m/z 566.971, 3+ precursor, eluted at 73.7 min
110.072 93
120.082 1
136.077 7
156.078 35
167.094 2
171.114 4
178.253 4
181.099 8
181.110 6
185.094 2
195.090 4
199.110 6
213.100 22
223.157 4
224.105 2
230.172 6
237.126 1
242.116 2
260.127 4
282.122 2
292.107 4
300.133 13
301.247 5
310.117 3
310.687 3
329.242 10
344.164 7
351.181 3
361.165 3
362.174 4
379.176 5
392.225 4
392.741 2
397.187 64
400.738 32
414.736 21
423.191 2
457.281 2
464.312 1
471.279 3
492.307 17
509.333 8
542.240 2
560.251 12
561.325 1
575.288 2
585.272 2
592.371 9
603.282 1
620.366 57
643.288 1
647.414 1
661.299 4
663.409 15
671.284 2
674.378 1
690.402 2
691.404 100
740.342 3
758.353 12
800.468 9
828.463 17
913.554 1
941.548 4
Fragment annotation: y1 = 156.078, y2 = 213.100, y3 = 300.133, y4 = 397.187, y5 = 560.251, y6 = 661.299, y7 = 758.353, b1 = 329.242, b2 = 492.307, b3 = 620.366, b4 = 691.404, b5 = 828.463, b5^2 = 414.736, b6 = 941.548, b6^2 = 471.279, y2-18 = 195.090, y3-18 = 282.122, y4-18 = 379.176, y5-18 = 542.240, y6-18 = 643.288, y7-18 = 740.342, b4-17 = 674.378, b8-18^2 = 561.325, a1 = 301.247, a2 = 464.312, a3 = 592.371, a4 = 663.409, a5 = 800.468, a6 = 913.554, internal PT-28 = 171.114, internal PT-18 = 181.099, internal PS = 185.094, internal PT = 199.110, internal PSG-18 = 224.105, internal PSG = 242.116, internal PTY-18 = 344.164, internal PTY = 362.174, internal PTYPSG = 603.282, H immonium = 110.072, Y immonium = 136.077, tag ion = 230.172
Candidate peptides: {"[+229.1629]-VYQAHIPTYPSGH": "99%"}
PTMs: a TMT 6/10/11-plex tag on the N-terminus
Chemical formula: C76[13C]4H116N19[15N]O21
Calculated mass: 1697.8728 Da
Share of listed intensity explained: 86%
Bond coverage: 12 of 12
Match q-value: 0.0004
Species: Desulfitobacterium hafniense
Observed mass: 1697.891 Da

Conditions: Sample organism: Desulfitobacterium hafniense DCB-2. Sample conditions: strain: DCB-2; material: cells; extract: OFF-Gel peptide fraction; fraction: 10. Proteins were proteolysed with trypsin. The peptide ions were fragmented by HCD; the mass spectrometer was Orbitrap Fusion Lumos.